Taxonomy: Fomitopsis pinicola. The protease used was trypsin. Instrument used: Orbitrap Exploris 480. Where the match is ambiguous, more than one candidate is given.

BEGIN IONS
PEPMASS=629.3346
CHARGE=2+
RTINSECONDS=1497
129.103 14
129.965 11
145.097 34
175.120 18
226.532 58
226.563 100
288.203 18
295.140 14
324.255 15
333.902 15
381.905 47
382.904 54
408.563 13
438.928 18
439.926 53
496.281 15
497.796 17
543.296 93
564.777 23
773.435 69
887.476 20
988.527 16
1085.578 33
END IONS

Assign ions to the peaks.
175.12 -> y_1 +R; 288.20 -> y_2 +L; 773.44 -> y_6; 887.48 -> y_7 +N; 988.53 -> y_8 +T; 1085.58 -> y_9 +P; 543.30 -> y_9++; 145.10 -> a_2

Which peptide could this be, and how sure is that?
TAPTNPMKELR, probability 0.99